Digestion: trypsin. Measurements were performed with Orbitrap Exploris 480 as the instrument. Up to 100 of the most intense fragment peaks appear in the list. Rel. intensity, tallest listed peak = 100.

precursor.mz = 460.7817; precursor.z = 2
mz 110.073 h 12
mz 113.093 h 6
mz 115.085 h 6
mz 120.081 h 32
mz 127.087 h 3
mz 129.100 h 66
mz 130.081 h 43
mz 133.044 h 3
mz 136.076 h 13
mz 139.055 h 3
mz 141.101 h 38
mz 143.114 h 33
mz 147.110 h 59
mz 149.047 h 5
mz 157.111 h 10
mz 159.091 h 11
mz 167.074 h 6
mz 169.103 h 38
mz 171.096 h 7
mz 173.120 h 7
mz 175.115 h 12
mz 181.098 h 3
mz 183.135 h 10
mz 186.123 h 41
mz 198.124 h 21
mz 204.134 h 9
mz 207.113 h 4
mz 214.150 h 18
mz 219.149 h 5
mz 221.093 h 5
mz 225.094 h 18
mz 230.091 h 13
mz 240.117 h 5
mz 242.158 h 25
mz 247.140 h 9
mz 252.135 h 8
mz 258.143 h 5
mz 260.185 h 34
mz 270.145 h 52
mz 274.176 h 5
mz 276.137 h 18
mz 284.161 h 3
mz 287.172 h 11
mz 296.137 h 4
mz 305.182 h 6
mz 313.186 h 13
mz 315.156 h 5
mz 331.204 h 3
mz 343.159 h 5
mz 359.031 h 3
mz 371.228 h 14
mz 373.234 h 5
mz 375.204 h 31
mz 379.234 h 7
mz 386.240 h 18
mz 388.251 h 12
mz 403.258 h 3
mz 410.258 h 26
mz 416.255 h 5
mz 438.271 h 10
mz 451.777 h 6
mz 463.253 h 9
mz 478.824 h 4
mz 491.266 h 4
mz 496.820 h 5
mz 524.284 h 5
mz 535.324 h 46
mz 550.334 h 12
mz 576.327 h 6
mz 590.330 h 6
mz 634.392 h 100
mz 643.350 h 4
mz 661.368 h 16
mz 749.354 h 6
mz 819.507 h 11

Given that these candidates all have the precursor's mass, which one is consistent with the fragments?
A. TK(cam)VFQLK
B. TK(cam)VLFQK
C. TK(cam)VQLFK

Best fit: A

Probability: 90%
Peak labels:
120.081: imm F
270.145: b2-NH3
287.172: b2
371.228: y3-NH3
375.204: int VFQ
386.240: b3
388.251: y3
410.258: y6²⁺
451.777: prec-H2O²⁺
535.324: y4
634.392: y5
643.350: b5-H2O
661.368: b5
819.507: y6